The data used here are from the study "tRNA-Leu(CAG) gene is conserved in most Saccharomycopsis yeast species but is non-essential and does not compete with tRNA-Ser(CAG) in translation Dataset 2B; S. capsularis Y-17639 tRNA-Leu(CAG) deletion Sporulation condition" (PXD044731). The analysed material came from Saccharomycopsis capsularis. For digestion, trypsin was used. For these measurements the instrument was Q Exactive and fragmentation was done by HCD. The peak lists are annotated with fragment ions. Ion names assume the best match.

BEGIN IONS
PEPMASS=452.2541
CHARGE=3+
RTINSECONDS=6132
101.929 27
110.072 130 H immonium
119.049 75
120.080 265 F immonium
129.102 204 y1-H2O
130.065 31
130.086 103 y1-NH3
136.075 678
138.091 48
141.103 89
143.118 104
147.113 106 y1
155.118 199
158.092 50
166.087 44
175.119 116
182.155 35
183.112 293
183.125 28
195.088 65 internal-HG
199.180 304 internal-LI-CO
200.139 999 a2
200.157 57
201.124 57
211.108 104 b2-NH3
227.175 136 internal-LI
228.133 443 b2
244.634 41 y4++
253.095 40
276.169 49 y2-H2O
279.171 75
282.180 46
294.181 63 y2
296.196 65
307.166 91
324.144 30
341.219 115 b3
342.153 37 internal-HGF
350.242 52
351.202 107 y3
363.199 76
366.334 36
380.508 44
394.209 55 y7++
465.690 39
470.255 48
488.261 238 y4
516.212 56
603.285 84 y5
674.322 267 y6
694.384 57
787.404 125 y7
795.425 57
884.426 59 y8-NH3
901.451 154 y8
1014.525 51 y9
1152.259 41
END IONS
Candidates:
- NLILNIADHGFK - 99%
Modified residues: none
Monoisotopic mass: 1353.7405 Da
Share of listed intensity explained: 61%
Cleavages seen: 10 of 11
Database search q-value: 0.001
Protein match: 6-phosphogluconate dehydrogenase, decarboxylating (DASC09_037920, A0AAV5QPG0)
Observed mass: 1353.740 Da
Residues whose order the peaks leave open: N1-L2